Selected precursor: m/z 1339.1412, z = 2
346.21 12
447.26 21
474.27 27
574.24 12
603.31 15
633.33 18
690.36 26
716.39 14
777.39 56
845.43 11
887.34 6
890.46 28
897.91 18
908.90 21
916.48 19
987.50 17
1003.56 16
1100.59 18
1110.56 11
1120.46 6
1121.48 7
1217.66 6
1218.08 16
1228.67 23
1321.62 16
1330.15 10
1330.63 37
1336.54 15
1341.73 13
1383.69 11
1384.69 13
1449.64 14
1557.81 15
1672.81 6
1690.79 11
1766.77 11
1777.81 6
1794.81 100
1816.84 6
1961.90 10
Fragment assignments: y(4) = 346.21, y(6) +GA = 474.27, y(7) +E = 603.31, y(8) +I = 716.39, y(9) +E = 845.43, y(10) +A = 916.48, y(11) +A = 987.50, y(12) +L = 1100.59, y(14) +GA = 1228.67, y(15) +L = 1341.73, y(17) +TD = 1557.81, y(18) +D = 1672.81, y(25)++ = 1218.08, b(5) = 574.24, b(10) = 1120.46, b(12) +TD = 1336.54, b(13) +L = 1449.64, b(16) +GAL = 1690.79, b(19) +AAE = 1961.90, precursor-H2O++ = 1330.15, precursor-NH3++ = 1330.63, b(10) isotope = 1121.48
Call: NKSEDSTKDDTDLGALAAEIEGAGAAK
Certainty: high
Mods: none
Elemental formula: C109H181N31O47
Calculated monoisotopic mass: 2676.2726 Da
Explained intensity: 45%
Backbone bonds with an ion: 14 of 26
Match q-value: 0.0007
Precursor neutral mass: 2676.268 Da

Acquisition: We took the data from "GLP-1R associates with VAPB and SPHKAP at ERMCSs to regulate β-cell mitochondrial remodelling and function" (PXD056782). The sample was taken from Rattus norvegicus. Proteins were cut into peptides with trypsin. Peptides were fragmented with HCD and the spectra were recorded on Q Exactive.